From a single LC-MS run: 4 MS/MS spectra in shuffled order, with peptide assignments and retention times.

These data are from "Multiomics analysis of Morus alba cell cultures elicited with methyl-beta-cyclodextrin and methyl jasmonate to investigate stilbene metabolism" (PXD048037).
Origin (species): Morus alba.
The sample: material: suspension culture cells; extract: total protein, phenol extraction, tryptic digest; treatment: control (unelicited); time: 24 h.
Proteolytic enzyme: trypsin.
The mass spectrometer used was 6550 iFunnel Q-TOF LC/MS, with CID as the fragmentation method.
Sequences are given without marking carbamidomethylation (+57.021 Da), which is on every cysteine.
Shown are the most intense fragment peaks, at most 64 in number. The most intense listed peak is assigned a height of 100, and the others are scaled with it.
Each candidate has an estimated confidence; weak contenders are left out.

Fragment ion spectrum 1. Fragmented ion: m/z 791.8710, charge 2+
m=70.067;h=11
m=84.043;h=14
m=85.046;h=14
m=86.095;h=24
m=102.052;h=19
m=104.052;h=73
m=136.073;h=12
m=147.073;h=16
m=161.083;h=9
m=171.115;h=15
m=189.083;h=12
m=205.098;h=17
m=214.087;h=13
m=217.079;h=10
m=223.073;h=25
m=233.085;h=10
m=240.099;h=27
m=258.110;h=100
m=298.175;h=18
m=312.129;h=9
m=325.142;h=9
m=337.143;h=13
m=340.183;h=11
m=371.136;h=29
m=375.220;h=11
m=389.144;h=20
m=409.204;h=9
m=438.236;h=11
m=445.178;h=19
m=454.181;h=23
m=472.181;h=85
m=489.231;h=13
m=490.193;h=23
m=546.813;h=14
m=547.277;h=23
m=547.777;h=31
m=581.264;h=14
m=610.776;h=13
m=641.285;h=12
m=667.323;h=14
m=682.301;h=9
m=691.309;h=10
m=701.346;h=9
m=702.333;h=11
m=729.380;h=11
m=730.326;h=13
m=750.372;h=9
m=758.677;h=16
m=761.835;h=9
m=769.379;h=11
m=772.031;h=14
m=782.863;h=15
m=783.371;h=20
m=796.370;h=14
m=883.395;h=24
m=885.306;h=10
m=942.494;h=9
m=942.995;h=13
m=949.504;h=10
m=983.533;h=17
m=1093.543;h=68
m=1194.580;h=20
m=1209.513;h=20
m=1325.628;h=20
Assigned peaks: y3 +DKL (375.220), y5 +YE (667.323), y6 +E (796.370), y7 +S (883.395), y9 +PL (1093.543), y9^2 (547.277), y10 +T (1194.580), y11 +M (1325.628), b2 +EQ (258.110), b3 +M (389.144), b4 +T (490.193), b2-18 (240.099), b3-18 (371.136), b4-18 (472.181), parent-18^2 (782.863), parent-17^2 (783.371), SE internal (217.079), PLS internal (298.175), imm(P) (70.067), imm(E-18) (84.043), imm(L/I) (86.095), imm(M) (104.052), imm(Y) (136.073), y9^2 isotope (547.777)
Proposed sequence: EQMTPLSEYEDKL - 99%
Elution time: 63.1 minutes

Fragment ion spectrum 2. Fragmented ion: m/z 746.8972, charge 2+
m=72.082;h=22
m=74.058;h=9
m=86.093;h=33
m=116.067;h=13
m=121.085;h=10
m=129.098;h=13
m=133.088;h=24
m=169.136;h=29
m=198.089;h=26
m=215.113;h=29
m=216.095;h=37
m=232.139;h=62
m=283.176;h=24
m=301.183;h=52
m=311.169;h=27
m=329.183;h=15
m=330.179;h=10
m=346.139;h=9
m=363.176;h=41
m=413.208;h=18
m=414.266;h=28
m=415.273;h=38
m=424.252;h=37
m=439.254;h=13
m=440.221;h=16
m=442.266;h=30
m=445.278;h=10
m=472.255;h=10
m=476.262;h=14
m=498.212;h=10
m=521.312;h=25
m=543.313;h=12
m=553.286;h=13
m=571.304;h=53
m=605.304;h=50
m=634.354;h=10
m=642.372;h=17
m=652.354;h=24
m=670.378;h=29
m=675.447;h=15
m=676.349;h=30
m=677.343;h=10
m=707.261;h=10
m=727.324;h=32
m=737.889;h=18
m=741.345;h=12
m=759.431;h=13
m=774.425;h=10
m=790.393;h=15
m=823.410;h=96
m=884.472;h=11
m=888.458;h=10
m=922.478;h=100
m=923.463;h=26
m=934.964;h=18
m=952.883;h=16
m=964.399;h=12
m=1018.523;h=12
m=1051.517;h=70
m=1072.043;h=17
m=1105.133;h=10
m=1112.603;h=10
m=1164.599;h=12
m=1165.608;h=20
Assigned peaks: y2 +GR (232.139), y3 +M (363.176), y4 +L (476.262), y5 +E (605.304), y6 +A (676.349), y7 +F (823.410), y8 +V (922.478), y9 +E (1051.517), y10 +L (1164.599), b3 +GGT (216.095), b4 +L (329.183), b5 +L (442.266), b6 +E (571.304), b7 +V (670.378), y2-17 (215.113), b3-18 (198.089), b4-18 (311.169), b5-18 (424.252), b6-18 (553.286), b7-18 (652.354), b11-18 (1112.603), a4 (301.183), a5 (414.266), a6 (543.313), parent-18^2 (737.889), imm(V) (72.082), imm(T) (74.058), imm(L/I) (86.093)
Proposed sequence: GGTLLEVFAELMGR - 99%
Elution time: 120.4 minutes

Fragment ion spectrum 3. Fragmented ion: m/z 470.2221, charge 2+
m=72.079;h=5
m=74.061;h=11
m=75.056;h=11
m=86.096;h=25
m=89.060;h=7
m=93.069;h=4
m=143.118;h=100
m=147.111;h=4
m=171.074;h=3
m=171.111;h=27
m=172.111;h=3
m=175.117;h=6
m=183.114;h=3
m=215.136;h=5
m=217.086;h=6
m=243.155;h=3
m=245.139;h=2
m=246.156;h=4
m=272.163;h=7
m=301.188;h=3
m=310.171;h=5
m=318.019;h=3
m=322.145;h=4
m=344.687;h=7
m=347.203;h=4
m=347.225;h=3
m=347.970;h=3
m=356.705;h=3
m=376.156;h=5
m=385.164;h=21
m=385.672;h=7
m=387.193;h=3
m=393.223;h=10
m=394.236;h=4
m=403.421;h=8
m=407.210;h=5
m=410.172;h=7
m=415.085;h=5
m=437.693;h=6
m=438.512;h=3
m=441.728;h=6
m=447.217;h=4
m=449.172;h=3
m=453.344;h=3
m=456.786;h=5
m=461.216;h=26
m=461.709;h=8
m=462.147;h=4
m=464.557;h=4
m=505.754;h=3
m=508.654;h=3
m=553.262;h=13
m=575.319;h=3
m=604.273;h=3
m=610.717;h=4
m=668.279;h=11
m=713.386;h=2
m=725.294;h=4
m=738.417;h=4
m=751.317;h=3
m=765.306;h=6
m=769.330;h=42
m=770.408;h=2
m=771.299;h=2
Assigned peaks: y1 +R (175.117), y2 +A (246.156), y3 +F (393.223), y4 +C (553.262), y5 +D (668.279), y6 +T (769.330), y6^2 (385.164), b2 +GI (171.111), b3 +T (272.163), b4 +D (387.193), y6-18 (751.317), a2 (143.118), parent-18^2 (461.216), parent-17^2 (461.709), IT internal (215.136), imm(L/I) (86.096)
Proposed sequence: GITDCFAR - 99%
Elution time: 35.0 minutes

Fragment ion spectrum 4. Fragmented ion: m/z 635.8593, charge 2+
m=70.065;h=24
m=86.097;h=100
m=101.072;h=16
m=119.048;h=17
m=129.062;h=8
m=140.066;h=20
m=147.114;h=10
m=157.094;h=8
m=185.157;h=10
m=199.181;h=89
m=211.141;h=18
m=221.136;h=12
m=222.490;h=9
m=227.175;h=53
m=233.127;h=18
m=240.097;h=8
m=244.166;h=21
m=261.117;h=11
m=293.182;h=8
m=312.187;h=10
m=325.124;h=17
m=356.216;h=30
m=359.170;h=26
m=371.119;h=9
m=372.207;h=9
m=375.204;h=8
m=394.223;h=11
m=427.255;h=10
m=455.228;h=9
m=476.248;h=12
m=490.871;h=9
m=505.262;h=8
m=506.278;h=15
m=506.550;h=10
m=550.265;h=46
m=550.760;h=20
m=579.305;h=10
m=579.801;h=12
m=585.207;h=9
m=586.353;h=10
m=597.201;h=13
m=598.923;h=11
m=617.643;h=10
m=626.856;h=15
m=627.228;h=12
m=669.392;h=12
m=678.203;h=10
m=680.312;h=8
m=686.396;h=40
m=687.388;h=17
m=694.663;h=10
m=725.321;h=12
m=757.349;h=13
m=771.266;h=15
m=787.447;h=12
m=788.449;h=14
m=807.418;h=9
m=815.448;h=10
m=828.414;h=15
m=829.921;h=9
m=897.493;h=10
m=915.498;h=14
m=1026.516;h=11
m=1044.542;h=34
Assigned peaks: y1 +K (147.114), y2 +P (244.166), y3 +M (375.204), y4 +T (476.248), y6 +PL (686.396), y7 +T (787.447), y7^2 (394.223), y8 +Q (915.498), y9 +E (1044.542), y10^2 +L (579.305), b2 +IL (227.175), b3 +E (356.216), y8-18 (897.493), y9-18 (1026.516), a2 (199.181), parent-18^2 (626.856), imm(P) (70.065), imm(L/I) (86.097), imm(Q) (101.072)
Proposed sequence: ILEQTPLTMPK - 99%
Elution time: 53.7 minutes